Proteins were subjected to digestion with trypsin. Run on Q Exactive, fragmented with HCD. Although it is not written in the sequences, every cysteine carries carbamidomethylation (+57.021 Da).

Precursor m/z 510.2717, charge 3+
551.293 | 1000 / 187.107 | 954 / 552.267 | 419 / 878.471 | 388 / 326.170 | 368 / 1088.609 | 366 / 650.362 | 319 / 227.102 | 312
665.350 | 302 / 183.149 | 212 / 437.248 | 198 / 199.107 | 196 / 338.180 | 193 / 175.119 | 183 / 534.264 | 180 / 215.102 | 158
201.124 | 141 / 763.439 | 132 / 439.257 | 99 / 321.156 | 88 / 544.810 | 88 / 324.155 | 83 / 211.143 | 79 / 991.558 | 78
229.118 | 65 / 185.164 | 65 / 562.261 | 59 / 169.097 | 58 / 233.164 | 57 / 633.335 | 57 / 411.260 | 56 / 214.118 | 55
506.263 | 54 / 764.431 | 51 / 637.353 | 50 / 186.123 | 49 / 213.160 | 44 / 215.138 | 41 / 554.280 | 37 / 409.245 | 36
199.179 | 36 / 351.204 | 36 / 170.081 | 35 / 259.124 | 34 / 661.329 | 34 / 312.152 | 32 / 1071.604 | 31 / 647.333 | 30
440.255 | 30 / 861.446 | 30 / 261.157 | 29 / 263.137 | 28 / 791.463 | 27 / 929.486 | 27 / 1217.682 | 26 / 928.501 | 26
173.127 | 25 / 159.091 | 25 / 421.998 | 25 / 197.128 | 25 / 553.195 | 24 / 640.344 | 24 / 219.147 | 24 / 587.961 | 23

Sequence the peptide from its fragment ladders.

Precursor m/z = 510.2717, charge = 3+, neutral mass = 1527.793 Da.

The y-ion series, read from the C-terminus, with a start of 19.018 (water plus a proton):
y1 175.119: +156.101 = R
y2 338.180: +163.061 = Y
y3 437.248: +99.068 = V
y4 551.293: +114.045 = N
y5 650.362: +99.069 = V
y6 763.439: +113.077 = L/I
y7 878.471: +115.032 = D
y8 991.558: +113.087 = L/I
y9 1088.609: +97.051 = P
Whole peptide (MH+) minus the last y ion: 440.19 = a gap, not read here

b ions in order from the N-terminus, measured from a proton (1.007):
b2 215.102: +214.095 = a gap that could be D + V
b3 312.152: +97.050 = P

Between the cleavages of b 312.152 and y 1088.609, by the precursor mass: 129.05 = E

From these steps alone: (214.095 Da)PEPLDLVNVYR. L = Leu or Ile.

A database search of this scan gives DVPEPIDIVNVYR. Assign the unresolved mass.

214.095 Da is DV, whose residues add up to 214.095.
Total: 1527.793 Da calculated, 1527.793 Da from the precursor.

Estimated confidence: 99%
Ions assigned:
175.119: y1
183.149: internal PI-CO
185.164: internal IV-CO
186.123: internal VN-CO
187.107: a2
197.128: internal VP
199.107: internal PE-CO
201.124: internal ID-CO
211.143: internal PI
213.160: internal IV
214.118: internal VN
215.102: b2
227.102: internal PE
229.118: internal ID
263.137: internal VY
312.152: b3
321.156: y2-NH3
324.155: internal PEP
326.170: internal VPE
338.180: y2
437.248: y3
439.257: internal PIDI
534.264: y4-NH3
544.810: y9++
551.293: y4
552.267: internal PEPID
650.362: y5
665.350: internal PEPIDI
763.439: y6
878.471: y7
991.558: y8
1088.609: y9